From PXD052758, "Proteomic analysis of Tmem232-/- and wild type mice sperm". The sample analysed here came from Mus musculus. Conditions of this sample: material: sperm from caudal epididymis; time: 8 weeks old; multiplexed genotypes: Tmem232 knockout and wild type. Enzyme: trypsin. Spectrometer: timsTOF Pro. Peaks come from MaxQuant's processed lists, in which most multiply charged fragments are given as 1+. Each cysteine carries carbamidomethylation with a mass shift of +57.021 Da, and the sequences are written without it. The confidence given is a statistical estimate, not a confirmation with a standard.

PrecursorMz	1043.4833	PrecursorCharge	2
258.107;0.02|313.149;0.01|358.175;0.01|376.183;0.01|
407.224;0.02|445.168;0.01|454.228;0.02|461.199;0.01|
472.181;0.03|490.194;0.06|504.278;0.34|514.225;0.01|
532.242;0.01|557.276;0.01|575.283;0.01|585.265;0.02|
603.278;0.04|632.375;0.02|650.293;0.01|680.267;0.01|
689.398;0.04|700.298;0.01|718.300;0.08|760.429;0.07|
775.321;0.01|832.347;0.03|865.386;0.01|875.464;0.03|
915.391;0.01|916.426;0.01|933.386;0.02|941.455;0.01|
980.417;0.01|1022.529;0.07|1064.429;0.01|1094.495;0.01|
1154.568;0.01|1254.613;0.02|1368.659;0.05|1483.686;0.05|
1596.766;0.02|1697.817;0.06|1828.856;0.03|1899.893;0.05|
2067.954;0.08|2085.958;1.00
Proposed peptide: ADAMTLDGGTMFDAGKPPYK [99%]
Theoretical neutral mass: 2084.9547 Da | Precursor error: -1.3 ppm | Intensity explained: 89% | Species: Mus musculus | Residues the ladder does not order: A1-D2, P18-K20
Annotated peaks:
258.107 → b3
358.175 → int. PPY
407.224 → y3
472.181 → b5-H2O
490.194 → b5
504.278 → y4
575.283 → a6
585.265 → b6-H2O
603.278 → b6
632.375 → y5
689.398 → y6
700.298 → b7-H2O
718.300 → b7
760.429 → y7
775.321 → b8
832.347 → b9
875.464 → y8
915.391 → b10-H2O
933.386 → b10
941.455 → y18-H2O 2+
1022.529 → y9
1064.429 → b11
1254.613 → y11
1368.659 → y13
1483.686 → y14
1596.766 → y15
1697.817 → y16
1828.856 → y17
1899.893 → y18
2085.958 → prec